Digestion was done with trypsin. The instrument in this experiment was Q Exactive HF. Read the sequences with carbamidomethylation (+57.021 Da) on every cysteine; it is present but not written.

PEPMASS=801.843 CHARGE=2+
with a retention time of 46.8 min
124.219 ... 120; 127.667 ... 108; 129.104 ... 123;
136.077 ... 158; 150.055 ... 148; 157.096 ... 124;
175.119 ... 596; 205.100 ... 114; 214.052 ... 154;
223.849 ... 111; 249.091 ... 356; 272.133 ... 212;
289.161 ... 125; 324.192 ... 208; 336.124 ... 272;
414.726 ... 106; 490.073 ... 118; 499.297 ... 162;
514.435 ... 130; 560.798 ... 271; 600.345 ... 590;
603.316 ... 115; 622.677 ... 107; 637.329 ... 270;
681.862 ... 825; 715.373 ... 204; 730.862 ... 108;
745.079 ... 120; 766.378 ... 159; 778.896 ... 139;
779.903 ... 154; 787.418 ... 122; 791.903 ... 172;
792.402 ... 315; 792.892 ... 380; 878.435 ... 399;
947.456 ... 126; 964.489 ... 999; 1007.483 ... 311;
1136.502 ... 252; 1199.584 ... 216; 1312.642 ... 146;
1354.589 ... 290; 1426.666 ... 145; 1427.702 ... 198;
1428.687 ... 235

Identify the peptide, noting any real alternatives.
#1 TM[Oxidation]SMEEYDTPNLR: very high, 99%

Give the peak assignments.
175.119 -> y1; 499.297 -> y4; 600.345 -> y5; 715.373 -> y6; 878.435 -> y7; 1007.483 -> y8; 1354.589 -> y11; 249.091 -> b2; 336.124 -> b3; 136.077 -> Imm-Y

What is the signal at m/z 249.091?
The ion b2 gives the peak at m/z 249.091; it corresponds to the first 2 residues (TM), charge 1+.

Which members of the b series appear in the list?
b2 and b3.

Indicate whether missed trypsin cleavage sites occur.
Missed cleavages: none.

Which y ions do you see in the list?
y1, y4, y5, y6, y7, y8 and y11.